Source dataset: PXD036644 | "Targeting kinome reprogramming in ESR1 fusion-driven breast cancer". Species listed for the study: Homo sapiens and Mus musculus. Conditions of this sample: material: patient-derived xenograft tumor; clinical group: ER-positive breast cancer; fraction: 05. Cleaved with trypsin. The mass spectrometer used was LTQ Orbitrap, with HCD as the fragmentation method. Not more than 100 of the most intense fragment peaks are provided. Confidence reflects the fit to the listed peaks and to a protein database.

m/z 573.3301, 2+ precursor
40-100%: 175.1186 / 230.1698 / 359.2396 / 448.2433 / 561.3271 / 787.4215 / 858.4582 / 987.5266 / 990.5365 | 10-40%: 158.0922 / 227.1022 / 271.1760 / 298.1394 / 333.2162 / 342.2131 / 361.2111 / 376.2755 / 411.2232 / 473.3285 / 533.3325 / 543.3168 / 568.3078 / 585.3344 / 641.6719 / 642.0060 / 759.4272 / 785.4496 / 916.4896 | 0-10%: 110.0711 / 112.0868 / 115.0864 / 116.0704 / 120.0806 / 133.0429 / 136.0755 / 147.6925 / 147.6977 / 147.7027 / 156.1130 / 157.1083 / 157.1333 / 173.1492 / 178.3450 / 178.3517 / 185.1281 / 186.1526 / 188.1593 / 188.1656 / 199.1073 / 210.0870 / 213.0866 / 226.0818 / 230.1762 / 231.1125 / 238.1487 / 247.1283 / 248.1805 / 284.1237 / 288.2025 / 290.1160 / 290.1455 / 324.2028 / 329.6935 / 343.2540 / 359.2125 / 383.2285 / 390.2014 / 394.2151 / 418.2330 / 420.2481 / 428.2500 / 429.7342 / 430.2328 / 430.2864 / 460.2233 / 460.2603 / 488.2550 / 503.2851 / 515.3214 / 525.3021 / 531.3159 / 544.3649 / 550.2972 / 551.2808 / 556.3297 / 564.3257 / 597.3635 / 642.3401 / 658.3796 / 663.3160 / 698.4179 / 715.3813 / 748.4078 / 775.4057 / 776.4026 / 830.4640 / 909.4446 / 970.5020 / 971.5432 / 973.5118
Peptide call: [TMT6plex]-MSIPEALR
Confidence: 99%
Formula: C47[13C]4H89N12[15N]O14S
Calculated mass: 1144.6477 Da
Mass error: -1.8 ppm
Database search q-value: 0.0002
Order not fixed by the main ion series: none
Identified fragments: 175.1186 -> y(1) | 288.2025 -> y(2) | 359.2396 -> y(3) | 585.3344 -> y(5) | 698.4179 -> y(6) | 785.4496 -> y(7) | 361.2111 -> b(1) | 448.2433 -> b(2) | 561.3271 -> b(3) | 658.3796 -> b(4) | 787.4215 -> b(5) | 858.4582 -> b(6) | 971.5432 -> b(7) | 157.1083 -> y(1)-H2O | 158.0922 -> y(1)-NH3 | 271.1760 -> y(2)-NH3 | 342.2131 -> y(3)-NH3 | 568.3078 -> y(5)-NH3 | 430.2328 -> b(2)-H2O | 543.3168 -> b(3)-H2O | 333.2162 -> a(1) | 420.2481 -> a(2) | 533.3325 -> a(3) | 759.4272 -> a(5) | 830.4640 -> a(6) | 564.3257 -> parent-H2O^2+ | 157.1333 -> internal-AL-CO | 185.1281 -> internal-AL | 199.1073 -> internal-PE-CO | 227.1022 -> internal-PE | 298.1394 -> internal-PEA | 411.2232 -> internal-IPEA | 112.0868 -> imm(R-NH3) | 230.1698 -> intact tag